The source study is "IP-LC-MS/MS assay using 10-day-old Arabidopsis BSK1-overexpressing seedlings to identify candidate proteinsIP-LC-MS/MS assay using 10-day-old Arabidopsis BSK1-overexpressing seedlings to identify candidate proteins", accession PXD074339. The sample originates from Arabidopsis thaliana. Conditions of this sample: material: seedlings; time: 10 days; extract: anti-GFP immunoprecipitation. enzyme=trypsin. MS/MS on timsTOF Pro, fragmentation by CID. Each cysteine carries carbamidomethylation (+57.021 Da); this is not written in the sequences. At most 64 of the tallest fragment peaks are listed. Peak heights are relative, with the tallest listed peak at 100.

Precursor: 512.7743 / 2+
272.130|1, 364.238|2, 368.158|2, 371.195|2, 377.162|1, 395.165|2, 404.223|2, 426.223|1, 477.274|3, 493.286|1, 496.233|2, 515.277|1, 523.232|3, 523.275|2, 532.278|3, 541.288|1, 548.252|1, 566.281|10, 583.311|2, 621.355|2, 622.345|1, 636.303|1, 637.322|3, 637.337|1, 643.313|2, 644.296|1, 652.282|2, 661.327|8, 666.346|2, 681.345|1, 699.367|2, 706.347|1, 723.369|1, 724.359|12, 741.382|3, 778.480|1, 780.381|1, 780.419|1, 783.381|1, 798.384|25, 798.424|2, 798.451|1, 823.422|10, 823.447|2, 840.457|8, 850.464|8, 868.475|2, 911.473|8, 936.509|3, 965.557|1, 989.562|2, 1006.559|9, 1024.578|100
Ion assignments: b(3) 364.238 | y(3) 404.223 | b(4) 493.286 | y(4) 532.278 | b(5) 621.355 | y(5)-H2O 643.313 | y(5)-NH3 644.296 | y(5) 661.327 | y(6)-H2O 780.381 | y(6) 798.384 | y(7) 911.473
Best hit: LLHEQQEK 0.99
PTMs: none | Elemental formula: C44H73N13O15 | Error: -0.8 ppm | Share of listed intensity explained: 20% | Precursor neutral mass: 1023.534 Da | Residues the ladder does not order: Q6-K8